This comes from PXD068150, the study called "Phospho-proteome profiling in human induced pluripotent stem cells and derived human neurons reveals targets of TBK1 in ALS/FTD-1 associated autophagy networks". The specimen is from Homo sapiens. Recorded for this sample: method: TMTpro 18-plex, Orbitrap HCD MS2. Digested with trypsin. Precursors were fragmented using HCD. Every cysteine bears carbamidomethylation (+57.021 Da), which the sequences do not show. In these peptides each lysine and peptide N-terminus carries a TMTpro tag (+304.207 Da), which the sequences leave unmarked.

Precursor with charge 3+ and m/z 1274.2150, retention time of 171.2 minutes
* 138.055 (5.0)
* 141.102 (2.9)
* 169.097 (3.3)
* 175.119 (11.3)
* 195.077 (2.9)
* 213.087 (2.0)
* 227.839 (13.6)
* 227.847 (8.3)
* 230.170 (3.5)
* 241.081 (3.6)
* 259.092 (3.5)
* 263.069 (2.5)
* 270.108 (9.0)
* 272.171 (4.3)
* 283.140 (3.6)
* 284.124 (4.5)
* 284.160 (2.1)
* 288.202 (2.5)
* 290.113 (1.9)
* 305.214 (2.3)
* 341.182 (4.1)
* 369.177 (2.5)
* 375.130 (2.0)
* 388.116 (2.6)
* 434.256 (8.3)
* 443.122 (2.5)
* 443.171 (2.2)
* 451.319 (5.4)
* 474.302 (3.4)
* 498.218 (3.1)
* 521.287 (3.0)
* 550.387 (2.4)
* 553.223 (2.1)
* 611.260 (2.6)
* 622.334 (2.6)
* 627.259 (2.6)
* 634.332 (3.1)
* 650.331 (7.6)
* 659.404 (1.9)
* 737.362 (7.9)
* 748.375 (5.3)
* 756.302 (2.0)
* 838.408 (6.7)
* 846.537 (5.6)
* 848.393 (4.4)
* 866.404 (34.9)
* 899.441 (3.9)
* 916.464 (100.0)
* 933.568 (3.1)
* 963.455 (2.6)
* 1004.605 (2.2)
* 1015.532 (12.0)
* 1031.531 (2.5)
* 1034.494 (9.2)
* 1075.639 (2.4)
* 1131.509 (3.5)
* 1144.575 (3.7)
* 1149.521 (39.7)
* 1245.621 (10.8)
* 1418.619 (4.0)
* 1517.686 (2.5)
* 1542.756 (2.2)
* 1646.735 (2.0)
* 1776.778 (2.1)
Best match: ESESEPADPGDVEEEEM[+15.9949]DS[+79.9663]ITEVPANCSVLR
Certainty: 98%
Modifications: oxidation on M17 and phosphorylation on S19 | Error: +1.1 ppm | Matched intensity: 80% | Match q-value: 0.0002 | Protein match: A-kinase anchor protein 13 (AKAP13, Q12802) | Protein positions: 1522-1552 | Stretches of unproven order: P9-D11, E14-I20, P24-A25, S28-V29
Matched peaks: y1 = 175.119, y2 = 288.202, y4 = 474.302, y5 = 634.332, y6 = 748.375, y8 = 916.464, y9 = 1015.532, y10 = 1144.575, y11 = 1245.621, b1 = 434.256, b2 = 521.287, b3 = 650.331, b4 = 737.362, b5 = 866.404, b6 = 963.455, b7 = 1034.494, b8 = 1149.521, b11 = 1418.619, b12 = 1517.686, b13 = 1646.735, y8-NH3 = 899.441, y14-H3PO4 = 1542.756, b5-H2O = 848.393, b8-H2O = 1131.509, a3 = 622.334, a5 = 838.408, int(PA-CO) = 141.102, int(PA) = 169.097, int(DP) = 213.087, int(EE-H2O) = 241.081, int(EE) = 259.092, int(M[+15.9949]D) = 263.069, int(DPG) = 270.108, int(PAN) = 283.140, int(PAD) = 284.124, int(PGDV) = 369.177, int(PANC) = 443.171, int(PGDVE) = 498.218, int(PADPGD) = 553.223, int(PGDVEE) = 627.259, whole tag = 305.214